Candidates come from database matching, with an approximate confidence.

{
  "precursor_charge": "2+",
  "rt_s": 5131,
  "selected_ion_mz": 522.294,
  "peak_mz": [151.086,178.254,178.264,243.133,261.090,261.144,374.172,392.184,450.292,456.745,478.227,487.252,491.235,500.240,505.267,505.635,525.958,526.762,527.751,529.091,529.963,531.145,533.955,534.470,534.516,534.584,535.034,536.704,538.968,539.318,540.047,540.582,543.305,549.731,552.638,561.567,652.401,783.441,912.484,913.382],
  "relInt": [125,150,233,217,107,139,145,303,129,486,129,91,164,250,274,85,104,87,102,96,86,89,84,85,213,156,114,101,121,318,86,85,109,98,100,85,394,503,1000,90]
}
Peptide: QPTLVIMEL - confident
Mods: none; Chemical formula: C47H82N10O14S; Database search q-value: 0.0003; Residues the ladder does not order: Q1-V5
Annotation:
243.133	y2-H2O
261.090	internal ME
261.144	y2
374.172	y3-H2O
392.184	y3
487.252	y4-H2O
505.267	y4
539.318	b5
652.401	b6
783.441	b7
912.484	b8

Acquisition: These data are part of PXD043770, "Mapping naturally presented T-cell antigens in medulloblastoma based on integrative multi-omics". The sample analysed here came from Homo sapiens. Sample details: material: brain tumor tissue; clinical group: medulloblastoma; extract: HLA class I immunoprecipitation (W6/32). Was there a digestion step? No, the peptides were measured without protease treatment. Acquisition: CID on Orbitrap Fusion Lumos.